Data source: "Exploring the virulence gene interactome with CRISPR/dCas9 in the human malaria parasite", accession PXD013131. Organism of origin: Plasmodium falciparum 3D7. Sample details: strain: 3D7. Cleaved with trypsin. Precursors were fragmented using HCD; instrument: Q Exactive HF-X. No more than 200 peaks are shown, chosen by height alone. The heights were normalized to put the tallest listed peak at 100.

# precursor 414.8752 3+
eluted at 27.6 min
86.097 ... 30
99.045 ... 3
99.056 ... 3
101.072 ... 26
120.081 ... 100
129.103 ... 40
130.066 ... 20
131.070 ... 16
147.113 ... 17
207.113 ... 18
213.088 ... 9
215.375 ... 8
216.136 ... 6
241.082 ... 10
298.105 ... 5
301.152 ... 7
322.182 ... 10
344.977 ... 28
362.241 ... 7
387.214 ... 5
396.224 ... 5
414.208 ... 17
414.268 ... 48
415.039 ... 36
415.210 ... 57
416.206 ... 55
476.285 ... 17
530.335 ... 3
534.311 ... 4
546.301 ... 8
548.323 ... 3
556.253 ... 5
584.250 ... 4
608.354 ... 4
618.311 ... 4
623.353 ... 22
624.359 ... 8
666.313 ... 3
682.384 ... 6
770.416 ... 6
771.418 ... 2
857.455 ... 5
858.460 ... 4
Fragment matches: 120.081: Imm-F, 129.103: y1-18, 101.072: a1, 623.353: y5, 476.285: y4, 147.113: y1, 241.082: b2-17, 624.359: y5+i, 362.241: y3, 770.416: y6, 216.136: internal SK, 298.105: b3-17, 857.455: y7, 858.460: y7+i, 771.418: y6+i
Plausible peptides:
1. QEGASFFNSKK | secure
Molecular formula: C55H83N15O18
Calculated monoisotopic mass: 1241.6041 Da
Matched intensity: 40%
Bonds covered: 6 of 10
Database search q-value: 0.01
Protein match: 40S ribosomal protein S11, putative (PF3D7_0317600, O77381)
Position in protein: 16-26